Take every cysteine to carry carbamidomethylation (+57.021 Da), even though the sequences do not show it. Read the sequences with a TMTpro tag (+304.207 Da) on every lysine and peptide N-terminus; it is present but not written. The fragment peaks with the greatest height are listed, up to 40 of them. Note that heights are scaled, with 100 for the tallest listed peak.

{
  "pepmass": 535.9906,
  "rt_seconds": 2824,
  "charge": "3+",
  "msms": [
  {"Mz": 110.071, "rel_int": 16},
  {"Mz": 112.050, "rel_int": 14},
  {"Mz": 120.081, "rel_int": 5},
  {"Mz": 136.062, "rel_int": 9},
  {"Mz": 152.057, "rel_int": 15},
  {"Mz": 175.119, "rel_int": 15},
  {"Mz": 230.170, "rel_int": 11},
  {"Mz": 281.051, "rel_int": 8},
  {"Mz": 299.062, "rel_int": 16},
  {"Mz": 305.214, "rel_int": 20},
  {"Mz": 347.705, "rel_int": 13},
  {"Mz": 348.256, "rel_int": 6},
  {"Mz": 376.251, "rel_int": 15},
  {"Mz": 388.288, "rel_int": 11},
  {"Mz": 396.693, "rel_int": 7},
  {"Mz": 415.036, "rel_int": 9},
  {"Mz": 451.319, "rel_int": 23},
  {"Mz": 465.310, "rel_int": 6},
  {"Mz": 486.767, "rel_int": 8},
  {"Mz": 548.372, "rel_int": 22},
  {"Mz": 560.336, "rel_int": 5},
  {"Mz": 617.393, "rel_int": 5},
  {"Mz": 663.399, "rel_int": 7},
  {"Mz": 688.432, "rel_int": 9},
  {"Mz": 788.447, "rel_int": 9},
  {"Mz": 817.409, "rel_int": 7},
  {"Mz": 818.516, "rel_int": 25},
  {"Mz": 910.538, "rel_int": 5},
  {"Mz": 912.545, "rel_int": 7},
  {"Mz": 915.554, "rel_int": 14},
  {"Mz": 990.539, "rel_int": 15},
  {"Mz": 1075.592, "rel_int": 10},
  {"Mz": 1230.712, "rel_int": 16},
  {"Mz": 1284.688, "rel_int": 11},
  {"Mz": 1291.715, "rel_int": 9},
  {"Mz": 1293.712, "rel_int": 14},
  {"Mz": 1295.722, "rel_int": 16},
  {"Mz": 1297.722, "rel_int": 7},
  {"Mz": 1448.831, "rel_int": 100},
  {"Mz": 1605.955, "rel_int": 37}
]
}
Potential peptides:
  APSIDNPKR - 0.98
Formula: C58[13C]14H122N16[15N]4O20 | Precursor error: +0.3 ppm | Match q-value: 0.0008 | Measured neutral mass: 1604.950 Da | Residues whose order the peaks leave open: P2-S3, I4-D5, N6-K8
Peaks accounted for:
- 175.119: y1
- 305.214: cleaved tag
- 348.256: a1
- 376.251: b1
- 560.336: b3
- 788.447: b5
- 818.516: y4
- 1230.712: y8
- 1605.955: parent

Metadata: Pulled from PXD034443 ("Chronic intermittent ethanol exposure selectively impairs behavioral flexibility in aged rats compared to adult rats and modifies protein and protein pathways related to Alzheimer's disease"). Derived from Rattus norvegicus. Enzyme used for proteolysis: trypsin. Measurements were performed with Q Exactive HF as the instrument.